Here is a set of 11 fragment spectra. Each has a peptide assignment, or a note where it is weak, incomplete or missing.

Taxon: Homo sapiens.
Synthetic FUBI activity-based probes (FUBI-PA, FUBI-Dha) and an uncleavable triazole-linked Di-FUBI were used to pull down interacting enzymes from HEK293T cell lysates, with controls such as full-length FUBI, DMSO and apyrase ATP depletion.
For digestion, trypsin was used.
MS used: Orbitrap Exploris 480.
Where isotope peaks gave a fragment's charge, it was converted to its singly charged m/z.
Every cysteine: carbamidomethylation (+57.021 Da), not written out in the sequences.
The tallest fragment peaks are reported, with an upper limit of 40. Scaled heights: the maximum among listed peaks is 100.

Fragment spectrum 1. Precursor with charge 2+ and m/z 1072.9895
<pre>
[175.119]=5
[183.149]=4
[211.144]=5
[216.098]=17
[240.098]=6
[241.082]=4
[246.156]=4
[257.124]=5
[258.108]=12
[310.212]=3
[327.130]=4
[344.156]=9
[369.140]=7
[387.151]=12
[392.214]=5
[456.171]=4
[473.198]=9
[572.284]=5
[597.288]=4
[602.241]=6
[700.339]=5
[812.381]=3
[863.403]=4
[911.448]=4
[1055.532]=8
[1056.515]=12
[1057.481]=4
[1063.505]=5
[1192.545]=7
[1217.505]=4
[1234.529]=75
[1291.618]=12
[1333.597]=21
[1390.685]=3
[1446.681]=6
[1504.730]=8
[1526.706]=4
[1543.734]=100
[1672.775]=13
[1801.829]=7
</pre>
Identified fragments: y1 at 175.119 | y4 at 572.284 | y5 at 700.339 | y6 at 863.403 | y9 at 1234.529 | y10 at 1333.597 | y11 at 1446.681 | y12 at 1543.734 | y13 at 1672.775 | y14 at 1801.829 | b2 at 216.098 | b3 at 344.156 | b4 at 473.198 | b5 at 602.241 | b7 at 812.381 | b8 at 911.448 | y8-NH3 at 1057.481 | y9-NH3 at 1217.505 | y12-NH3 at 1526.706 | b3-NH3 at 327.130 | b4-NH3 at 456.171 | internal PL-CO at 183.149 | internal PL at 211.144 | internal QQ at 257.124 | internal QQ(deam) at 258.108 | internal PLV at 310.212 | internal QQ(deam)E-H2O at 369.140 | internal QQ(deam)E at 387.151
Possible sequences:
- SQQQ(deam)EPLVCPNYQSYFR [99%]
Share of listed intensity explained: 82%
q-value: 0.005

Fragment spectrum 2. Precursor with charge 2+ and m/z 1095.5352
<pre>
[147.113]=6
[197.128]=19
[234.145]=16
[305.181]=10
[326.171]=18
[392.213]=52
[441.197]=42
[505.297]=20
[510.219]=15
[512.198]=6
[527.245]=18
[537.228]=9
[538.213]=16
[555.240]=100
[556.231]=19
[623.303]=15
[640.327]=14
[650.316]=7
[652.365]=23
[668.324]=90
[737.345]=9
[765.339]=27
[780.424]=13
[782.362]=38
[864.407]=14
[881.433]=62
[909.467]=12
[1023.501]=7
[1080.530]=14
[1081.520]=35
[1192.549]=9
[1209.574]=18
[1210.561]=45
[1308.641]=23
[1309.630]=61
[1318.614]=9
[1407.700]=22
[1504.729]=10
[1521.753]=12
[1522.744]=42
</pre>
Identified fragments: y1 at 147.113 | y4 at 537.228 | y5 at 650.316 | y7 at 909.467 | b12 at 1407.700
Possible sequences:
- DLLNMYIETEGKMIM(ox)QDK picked at isotope +2 [25%]
- PHAKAFACPVESCVRSFAR [10%]
Different peptides fit this precursor.

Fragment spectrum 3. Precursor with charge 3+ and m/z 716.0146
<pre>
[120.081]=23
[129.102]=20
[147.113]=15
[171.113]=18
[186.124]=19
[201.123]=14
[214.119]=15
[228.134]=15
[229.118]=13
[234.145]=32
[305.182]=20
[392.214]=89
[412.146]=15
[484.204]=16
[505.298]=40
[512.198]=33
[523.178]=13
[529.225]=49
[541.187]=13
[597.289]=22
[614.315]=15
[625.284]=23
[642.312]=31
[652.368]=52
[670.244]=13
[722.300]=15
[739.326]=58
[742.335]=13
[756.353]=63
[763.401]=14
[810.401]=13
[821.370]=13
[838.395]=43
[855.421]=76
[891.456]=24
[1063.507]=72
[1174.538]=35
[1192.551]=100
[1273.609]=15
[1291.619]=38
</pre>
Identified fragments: y1 at 147.113 | y2 at 234.145 | y3 at 305.182 | y4 at 392.214 | y5 at 505.298 | y6 at 652.368 | y10 at 1063.507 | y11 at 1192.551 | y12 at 1291.619 | b2 at 171.113 | b5 at 529.225 | b6 at 642.312 | b7 at 756.353 | b8 at 855.421 | y1-H2O at 129.102 | y7-NH3 at 763.401 | y8-H2O at 891.456 | y11-H2O at 1174.538 | y12-H2O at 1273.609 | b5-NH3 at 512.198 | b6-NH3 at 625.284 | b7-NH3 at 739.326 | b8-NH3 at 838.395 | a6 at 614.315 | internal NV-CO at 186.124 | internal IS at 201.123 | internal NV at 214.119 | internal NI at 228.134 | internal VE at 229.118 | internal GN(-nh3)EQ at 412.146 | imm F at 120.081
Possible sequences:
- LGEDNINVVEGN(-nh3)EQFISASK [55%]
- LGEDNINVVEGNEQ(-nh3)FISASK [15%]
These differ only in where the modification sits.

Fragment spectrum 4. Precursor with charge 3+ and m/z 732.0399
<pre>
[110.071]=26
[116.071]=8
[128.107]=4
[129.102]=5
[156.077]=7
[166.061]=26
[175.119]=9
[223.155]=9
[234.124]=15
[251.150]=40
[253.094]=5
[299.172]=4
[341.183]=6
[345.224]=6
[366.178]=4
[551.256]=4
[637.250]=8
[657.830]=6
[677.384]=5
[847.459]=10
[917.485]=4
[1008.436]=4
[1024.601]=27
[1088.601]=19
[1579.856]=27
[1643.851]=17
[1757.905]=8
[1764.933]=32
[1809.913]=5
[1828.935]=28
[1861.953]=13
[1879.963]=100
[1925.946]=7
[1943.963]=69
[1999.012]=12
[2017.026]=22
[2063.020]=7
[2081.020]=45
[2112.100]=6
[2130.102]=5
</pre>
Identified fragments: y1 at 175.119 | y9 at 1088.601 | y14 at 1643.851 | y15 at 1757.905 | y16 at 1828.935 | y17 at 1943.963 | y18 at 2081.020 | b2 at 251.150 | b3 at 366.178 | b5 at 551.256 | y9-CH4SO at 1024.601 | y14-CH4SO at 1579.856 | y16-CH4SO at 1764.933 | y17-CH4SO at 1879.963 | y17-H2O at 1925.946 | y18-CH4SO at 2017.026 | y18-H2O at 2063.020 | a2 at 223.155 | internal HN(deam) at 253.094 | internal GQI at 299.172 | imm H at 110.071
Possible sequences:
- IHN(deam)ANPELTDGQIQAM(ox)LRR [80%]
- IHNAN(deam)PELTDGQIQAM(ox)LRR [10%]
These differ only in where the modification sits.
Protein's organism: Homo sapiens

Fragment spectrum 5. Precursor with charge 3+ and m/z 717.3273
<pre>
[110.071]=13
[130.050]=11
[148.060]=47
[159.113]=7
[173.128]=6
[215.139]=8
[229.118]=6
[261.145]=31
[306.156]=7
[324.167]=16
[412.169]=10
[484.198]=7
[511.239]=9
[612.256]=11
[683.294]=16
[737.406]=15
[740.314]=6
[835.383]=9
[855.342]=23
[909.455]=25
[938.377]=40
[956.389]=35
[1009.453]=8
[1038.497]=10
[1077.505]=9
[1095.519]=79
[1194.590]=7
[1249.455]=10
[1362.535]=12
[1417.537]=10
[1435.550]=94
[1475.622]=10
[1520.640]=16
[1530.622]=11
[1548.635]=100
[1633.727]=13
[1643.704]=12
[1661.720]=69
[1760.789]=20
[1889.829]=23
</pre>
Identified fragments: y1 at 148.060 | y2 at 261.145 | y9 at 1038.497 | y10 at 1095.519 | y11 at 1194.590 | b3 at 324.167 | b4 at 484.198 | b5 at 612.256 | b6 at 683.294 | b7 at 740.314 | b8 at 855.342 | b9 at 956.389 | b14 at 1435.550 | b15 at 1548.635 | b16 at 1661.720 | b17 at 1760.789 | b18 at 1889.829 | y1-H2O at 130.050 | y10-H2O at 1077.505 | b3-H2O at 306.156 | b9-H2O at 938.377 | b14-H2O at 1417.537 | b15-H2O at 1530.622 | b16-H2O at 1643.704 | a2 at 159.113 | a15 at 1520.640 | a16 at 1633.727 | internal DL at 229.118 | imm H at 110.071
Possible sequences:
- SVHCQAGDTVGEGDLLVELE and a sodium ion in place of a proton (+21.982 Da), position not fixed by the fragments [90%]
Protein's organism: Homo sapiens

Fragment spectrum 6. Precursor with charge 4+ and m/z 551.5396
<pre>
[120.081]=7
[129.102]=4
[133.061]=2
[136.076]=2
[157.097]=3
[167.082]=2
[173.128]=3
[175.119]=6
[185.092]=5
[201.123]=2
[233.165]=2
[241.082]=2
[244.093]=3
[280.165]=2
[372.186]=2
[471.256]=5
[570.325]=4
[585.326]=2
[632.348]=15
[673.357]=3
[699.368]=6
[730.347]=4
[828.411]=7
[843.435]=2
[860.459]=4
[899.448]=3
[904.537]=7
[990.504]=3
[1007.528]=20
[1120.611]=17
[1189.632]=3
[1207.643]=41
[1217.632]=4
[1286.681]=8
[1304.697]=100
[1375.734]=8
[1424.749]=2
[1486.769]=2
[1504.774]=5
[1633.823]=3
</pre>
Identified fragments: y1 at 175.119 | y5 at 632.348 | y7 at 860.459 | y8 at 1007.528 | y9 at 1120.611 | y10 at 1207.643 | y11 at 1304.697 | y12 at 1375.734 | y13 at 1504.774 | y14 at 1633.823 | b2 at 244.093 | b3 at 372.186 | b4 at 471.256 | b5 at 570.325 | b6 at 699.368 | b7 at 828.411 | b8 at 899.448 | y6-NH3 at 730.347 | y7-NH3 at 843.435 | y8-NH3 at 990.504 | y10-H2O at 1189.632 | y11-H2O at 1286.681 | y13-H2O at 1486.769 | internal PS-CO at 157.097 | internal PS-H2O at 167.082 | internal SI-CO at 173.128 | internal PS at 185.092 | internal SI at 201.123 | internal PSIFLD at 673.357 | imm F at 120.081
Possible sequences:
- N(deam)QKVVEEAPSIFLDAETRR [65%]
- NQ(deam)KVVEEAPSIFLDAETRR [35%]
These differ only in where the modification sits.
Protein's organism: Homo sapiens

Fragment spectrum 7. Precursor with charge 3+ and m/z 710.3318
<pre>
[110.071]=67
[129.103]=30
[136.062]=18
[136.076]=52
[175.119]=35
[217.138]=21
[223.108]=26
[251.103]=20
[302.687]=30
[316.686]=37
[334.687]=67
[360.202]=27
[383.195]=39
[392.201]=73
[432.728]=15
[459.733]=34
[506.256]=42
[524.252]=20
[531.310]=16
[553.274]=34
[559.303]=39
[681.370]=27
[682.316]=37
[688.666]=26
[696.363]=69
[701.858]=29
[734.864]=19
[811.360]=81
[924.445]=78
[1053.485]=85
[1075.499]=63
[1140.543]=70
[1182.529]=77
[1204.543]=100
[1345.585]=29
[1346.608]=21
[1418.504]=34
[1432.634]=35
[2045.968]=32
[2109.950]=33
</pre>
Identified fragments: y1 at 175.119 | y4 at 553.274 | y5 at 682.316 | y6 at 811.360 | y7 at 924.445 | y8 at 1053.485 | y9 at 1182.529 | y10 at 1345.585 | y11 at 1432.634 | b5 at 559.303 | b6 at 696.363 | b7++ at 392.201 | b9 at 1075.499 | b10 at 1204.543 | b7-H2O++ at 383.195 | b10-CH4SO at 1140.543 | a5 at 531.310 | precursor-CH4SO+++ at 688.666 | internal SY-CO at 223.108 | internal SY at 251.103 | imm H at 110.071 | imm Y at 136.076
Possible sequences:
- GM(ox)RVVHSYEELEENYTR picked at isotope +1 [99%]
Share of listed intensity explained: 68%
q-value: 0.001
Protein's organism: Homo sapiens

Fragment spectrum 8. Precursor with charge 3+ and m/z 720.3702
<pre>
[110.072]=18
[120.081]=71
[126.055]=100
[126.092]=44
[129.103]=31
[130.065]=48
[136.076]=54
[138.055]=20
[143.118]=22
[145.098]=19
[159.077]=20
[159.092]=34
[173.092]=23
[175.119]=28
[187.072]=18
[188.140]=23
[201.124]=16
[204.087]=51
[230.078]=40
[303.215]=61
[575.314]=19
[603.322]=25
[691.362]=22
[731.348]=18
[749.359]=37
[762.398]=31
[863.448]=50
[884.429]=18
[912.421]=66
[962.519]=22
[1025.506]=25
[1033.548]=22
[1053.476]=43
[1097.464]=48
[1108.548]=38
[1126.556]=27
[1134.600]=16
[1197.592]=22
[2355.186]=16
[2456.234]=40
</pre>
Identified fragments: y6 at 691.362 | y7 at 762.398 | y8 at 863.448 | y9 at 962.519 | y10 at 1033.548 | y11 at 1134.600 | b7 at 749.359 | b8 at 912.421 | b9 at 1025.506 | b10 at 1126.556 | b11 at 1197.592 | y1-H2O at 129.103 | b7-H2O at 731.348 | b10-H2O at 1108.548 | a8 at 884.429 | imm F at 120.081 | imm Y at 136.076
Possible sequences:
- RGEFTGTYITAVTATSNEIK [90%]
Share of listed intensity explained: 42%
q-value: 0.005
Protein's organism: Gallus gallus

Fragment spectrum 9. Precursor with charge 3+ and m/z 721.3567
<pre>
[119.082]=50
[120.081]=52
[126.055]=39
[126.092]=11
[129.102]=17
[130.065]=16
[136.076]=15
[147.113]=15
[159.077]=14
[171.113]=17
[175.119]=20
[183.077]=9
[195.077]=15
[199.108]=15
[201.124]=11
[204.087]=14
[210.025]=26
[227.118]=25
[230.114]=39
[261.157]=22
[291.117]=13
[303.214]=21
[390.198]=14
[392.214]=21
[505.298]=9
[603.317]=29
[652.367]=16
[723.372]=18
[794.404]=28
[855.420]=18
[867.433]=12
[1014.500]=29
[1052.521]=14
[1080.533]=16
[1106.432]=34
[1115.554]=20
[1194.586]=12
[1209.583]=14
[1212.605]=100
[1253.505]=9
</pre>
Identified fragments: y1 at 147.113 | b2 at 199.108 | b8 at 867.433 | b9 at 1014.500 | y1-H2O at 129.102 | a2 at 171.113 | imm F at 120.081 | imm Y at 136.076
Possible sequences:
- (+26)-ATTPLYHGFKEVEENWSK [30%]

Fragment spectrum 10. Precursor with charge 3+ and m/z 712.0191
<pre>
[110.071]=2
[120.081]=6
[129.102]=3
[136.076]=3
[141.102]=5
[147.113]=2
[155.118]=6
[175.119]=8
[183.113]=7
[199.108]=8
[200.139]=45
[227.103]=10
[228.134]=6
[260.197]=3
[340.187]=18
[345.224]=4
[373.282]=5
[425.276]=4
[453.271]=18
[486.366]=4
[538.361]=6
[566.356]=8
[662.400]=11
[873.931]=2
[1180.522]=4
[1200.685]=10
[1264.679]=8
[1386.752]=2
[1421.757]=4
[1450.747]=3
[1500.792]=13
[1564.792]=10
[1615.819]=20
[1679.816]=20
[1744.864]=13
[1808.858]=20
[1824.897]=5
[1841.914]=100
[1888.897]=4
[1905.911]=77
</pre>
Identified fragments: y1 at 175.119 | y5 at 662.400 | y10 at 1264.679 | y12 at 1450.747 | y13 at 1564.792 | y14 at 1679.816 | y15 at 1808.858 | y16 at 1905.911 | b2 at 228.134 | y10-CH4SO at 1200.685 | y12-CH4SO at 1386.752 | y13-CH4SO at 1500.792 | y14-CH4SO at 1615.819 | y15-CH4SO at 1744.864 | y16-CH4SO at 1841.914 | y16-NH3 at 1888.897 | a2 at 200.139 | internal PE-CO at 199.108 | internal PE at 227.103 | internal IPE at 340.187 | imm F at 120.081
Possible sequences:
- NIPEDNADM(ox)ARLDFNLIR picked at isotope +1 [90%]
Share of listed intensity explained: 81%
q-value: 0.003
Protein's organism: Homo sapiens

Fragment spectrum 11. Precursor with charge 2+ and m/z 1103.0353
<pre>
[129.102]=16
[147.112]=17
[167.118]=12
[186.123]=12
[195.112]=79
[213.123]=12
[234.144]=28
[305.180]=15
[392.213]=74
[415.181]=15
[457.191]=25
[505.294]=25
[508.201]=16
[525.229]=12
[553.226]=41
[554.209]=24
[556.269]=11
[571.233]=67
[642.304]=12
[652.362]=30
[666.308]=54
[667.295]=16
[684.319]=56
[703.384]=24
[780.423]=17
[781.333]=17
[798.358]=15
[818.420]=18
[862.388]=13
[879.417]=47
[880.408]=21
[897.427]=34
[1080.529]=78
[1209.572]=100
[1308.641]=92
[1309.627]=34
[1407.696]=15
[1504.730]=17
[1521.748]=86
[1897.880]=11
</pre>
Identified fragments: none made
Possible sequences: not identified